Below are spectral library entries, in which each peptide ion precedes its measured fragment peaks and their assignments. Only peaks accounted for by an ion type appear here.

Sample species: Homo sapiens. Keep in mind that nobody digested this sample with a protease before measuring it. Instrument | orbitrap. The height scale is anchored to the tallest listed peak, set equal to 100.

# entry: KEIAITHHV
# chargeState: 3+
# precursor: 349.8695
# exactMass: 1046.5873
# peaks
mz 74.061 h 14 ann T immonium | mz 84.046 h 2 ann E-H2O immonium | mz 84.082 h 61 ann K-NH3 immonium | mz 86.097 h 100 ann L/I immonium | mz 101.108 h 3 ann a1 | mz 110.072 h 36 ann H immonium |
mz 118.087 h 7 ann y1 | mz 157.134 h 4 ann IA-CO internal | mz 185.129 h 3 ann IA internal | mz 197.129 h 2 ann IT-H2O internal | mz 213.123 h 4 ann b4-NH3²⁺ | mz 215.140 h 11 ann IT internal |
mz 237.136 h 6 ann y2-H2O | mz 239.115 h 11 ann TH internal | mz 240.135 h 6 ann b2-H2O | mz 241.119 h 9 ann b2-NH3 | mz 243.135 h 2 ann EI internal | mz 247.130 h 9 ann y4²⁺ |
mz 255.146 h 66 ann y2 | mz 258.146 h 9 ann b2 | mz 275.126 h 12 ann HH internal | mz 353.220 h 5 ann b3-H2O | mz 354.203 h 12 ann b3-NH3 | mz 358.163 h 5 ann THH-H2O internal |
mz 371.230 h 12 ann b3 | mz 376.174 h 17 ann THH internal | mz 392.205 h 16 ann y3 | mz 395.738 h 2 ann y7²⁺ | mz 414.273 h 3 ann a4 | mz 424.257 h 3 ann b4-H2O |
mz 425.240 h 20 ann b4-NH3 | mz 442.267 h 33 ann b4 | mz 475.240 h 5 ann y4-H2O | mz 493.252 h 31 ann y4 | mz 555.350 h 2 ann b5 | mz 606.336 h 7 ann y5 |
mz 677.371 h 7 ann y6 | mz 793.453 h 2 ann b7
$$$$
Chance of being right: 0.99

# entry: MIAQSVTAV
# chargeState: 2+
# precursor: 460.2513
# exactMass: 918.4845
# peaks
mz 72.082 h 100 ann V immonium | mz 74.061 h 13 ann T immonium | mz 84.046 h 7 ann Q-NH3 immonium | mz 86.097 h 65 ann L/I immonium | mz 101.072 h 9 ann Q immonium | mz 104.053 h 17 ann M immonium |
mz 118.087 h 80 ann y1 | mz 145.097 h 15 ann TA-CO internal | mz 155.082 h 4 ann TA-H2O internal | mz 171.112 h 3 ann y2-H2O | mz 173.093 h 25 ann TA internal | mz 173.130 h 4 ann VT-CO internal |
mz 187.108 h 6 ann SV internal | mz 189.124 h 41 ann y2 | mz 201.124 h 4 ann VT internal | mz 217.138 h 48 ann a2 | mz 245.133 h 19 ann b2 | mz 269.125 h 7 ann AQS-H2O internal |
mz 287.135 h 3 ann AQS internal | mz 288.157 h 6 ann SVT internal | mz 290.172 h 3 ann y3 | mz 313.187 h 4 ann IAQ internal | mz 316.169 h 8 ann b3 | mz 444.226 h 7 ann b4 |
mz 513.249 h 7 ann b5-H2O | mz 531.262 h 13 ann b5 | mz 713.364 h 31 ann b7-H2O
$$$$
Chance of being right: 0.99